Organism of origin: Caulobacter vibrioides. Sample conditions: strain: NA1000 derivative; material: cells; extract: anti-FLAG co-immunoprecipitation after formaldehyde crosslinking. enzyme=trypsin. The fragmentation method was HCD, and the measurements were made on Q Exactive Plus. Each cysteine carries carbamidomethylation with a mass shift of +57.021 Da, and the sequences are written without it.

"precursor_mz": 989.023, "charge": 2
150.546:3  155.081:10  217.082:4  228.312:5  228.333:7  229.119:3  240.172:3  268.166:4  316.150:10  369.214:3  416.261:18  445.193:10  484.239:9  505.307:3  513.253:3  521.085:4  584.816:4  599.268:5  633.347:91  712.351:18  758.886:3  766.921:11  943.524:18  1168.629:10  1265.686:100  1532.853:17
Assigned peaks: 416.261 [y4], 943.524 [y9], 1168.629 [y11 +PQ], 584.816 [y11++], 1265.686 [y12 +P], 633.347 [y12++], 1532.853 [y15 +PGL], 766.921 [y15++], 217.082 [b2 +TD], 316.150 [b3 +V], 445.193 [b4 +E], 599.268 [b6 +PG], 712.351 [b7 +L], 155.081 [PG internal], 229.119 [VE internal], 268.166 [PGL internal]
Suggested sequence: TDVEPGLPPQPTTLDGALR (0.90)
Calculated mass: 1976.0215 Da
Matched intensity: 89%
Backbone bonds with an ion: 8 of 18
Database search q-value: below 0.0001
From protein: Chitooligosaccharide deacetylase (CCNA_02236, A0A0H3CA64)
Residues the ladder does not order: T1-D2, P5-G6, P9-Q10, P11-D15, G16-R19